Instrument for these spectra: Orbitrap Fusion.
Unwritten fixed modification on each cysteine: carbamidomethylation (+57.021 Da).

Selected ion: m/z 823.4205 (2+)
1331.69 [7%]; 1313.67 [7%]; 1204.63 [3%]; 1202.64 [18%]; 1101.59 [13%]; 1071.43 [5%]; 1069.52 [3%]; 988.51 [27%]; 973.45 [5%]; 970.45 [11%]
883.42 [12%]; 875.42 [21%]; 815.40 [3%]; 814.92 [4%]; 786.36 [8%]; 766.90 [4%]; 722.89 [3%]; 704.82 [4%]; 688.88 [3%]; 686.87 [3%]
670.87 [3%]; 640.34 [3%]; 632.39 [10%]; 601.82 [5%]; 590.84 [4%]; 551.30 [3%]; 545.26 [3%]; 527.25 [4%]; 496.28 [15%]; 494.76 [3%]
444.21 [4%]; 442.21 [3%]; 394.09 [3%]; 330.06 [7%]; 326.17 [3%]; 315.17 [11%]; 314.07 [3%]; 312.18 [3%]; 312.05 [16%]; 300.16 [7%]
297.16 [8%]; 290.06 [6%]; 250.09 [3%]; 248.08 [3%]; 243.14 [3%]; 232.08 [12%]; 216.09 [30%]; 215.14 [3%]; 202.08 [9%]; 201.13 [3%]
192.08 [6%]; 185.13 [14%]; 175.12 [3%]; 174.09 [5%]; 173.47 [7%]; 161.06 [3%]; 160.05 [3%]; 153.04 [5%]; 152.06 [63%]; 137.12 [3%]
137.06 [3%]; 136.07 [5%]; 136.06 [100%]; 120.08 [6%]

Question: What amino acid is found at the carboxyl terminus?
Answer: It is arginine (R).

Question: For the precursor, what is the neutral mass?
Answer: 1644.826 Da; that is (m/z − 1.00728) times 2.

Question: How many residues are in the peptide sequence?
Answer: The peptide is 13 residues long.

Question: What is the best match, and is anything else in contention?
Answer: NSLETLLY(+79.97)K(+8.01)PVDR(+10.01)
Probability: 99%
Alternatives: n/a

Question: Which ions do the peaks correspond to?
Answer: 136.07: imm(Y); 174.09: a2+; 185.13: y1+; 202.08: b2+; 297.16: b3-H2O+; 300.16: y2+; 315.17: b3+; 444.21: b4+; 494.76: y7++; 496.28: y4+; 527.25: b5-H2O+; 545.26: b5+; 551.30: y8++; 601.82: y9++; 632.39: y5+; 640.34: b6-H2O+; 722.89: y11++; 814.92: p-NH3++; 875.42: y6+; 988.51: y7+; 1101.59: y8+; 1202.64: y9+; 1313.67: y10-H2O+; 1331.69: y10+